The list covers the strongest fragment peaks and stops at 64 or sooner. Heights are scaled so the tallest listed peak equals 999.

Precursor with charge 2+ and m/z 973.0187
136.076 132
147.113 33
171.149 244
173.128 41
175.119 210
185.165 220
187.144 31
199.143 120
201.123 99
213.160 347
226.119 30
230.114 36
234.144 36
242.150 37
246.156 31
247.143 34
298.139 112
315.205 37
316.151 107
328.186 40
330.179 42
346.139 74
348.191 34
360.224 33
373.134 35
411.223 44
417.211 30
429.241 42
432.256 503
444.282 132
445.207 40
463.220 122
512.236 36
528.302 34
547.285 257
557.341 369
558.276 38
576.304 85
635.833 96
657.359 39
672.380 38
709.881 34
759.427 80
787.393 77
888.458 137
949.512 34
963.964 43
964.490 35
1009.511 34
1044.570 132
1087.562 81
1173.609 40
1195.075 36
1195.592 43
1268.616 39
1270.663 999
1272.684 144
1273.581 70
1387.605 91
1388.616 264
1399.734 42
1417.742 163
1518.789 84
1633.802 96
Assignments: 175.12 is y1 +R | 432.26 is y4 +GSI | 547.29 is y5 +N(deam) | 759.43 is y7 +LV | 1044.57 is y10 +GVE | 1173.61 is y11 +E | 1270.66 is y12 +P | 635.83 is y12++ | 1417.74 is y13 +F | 1518.79 is y14 +T | 1633.80 is y15 +D | 213.16 is b2 +VL | 528.30 is b5 +VDT | 1399.73 is y13-H2O | 657.36 is b6-H2O | 185.17 is a2 | 964.49 is parent-NH3++ | 173.13 is SI-CO internal | 201.12 is SI internal | 298.14 is VDT-H2O internal | 316.15 is VDT internal | 328.19 is LVD internal | 463.22 is VDTF internal | 512.24 is PEGVE internal
Best candidate: VLVDTFPEGVELVN(deam)GSIR, probability 99%
Modifications: deamidation on N14 | Molecular formula: C87H141N21O29 | Calculated mass: 1944.0204 Da | Error: +1.3 ppm | Share of listed intensity explained: 57% | Cleavages seen: 11 of 17 | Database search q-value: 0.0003 | Observed mass: 1944.023 Da

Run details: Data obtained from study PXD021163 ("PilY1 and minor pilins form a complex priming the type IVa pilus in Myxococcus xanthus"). The analysed material came from Myxococcus xanthus DK 1622. Recorded for this sample: strain: DK1622 derivative. Protease used: trypsin. The peptides were measured on Q Exactive.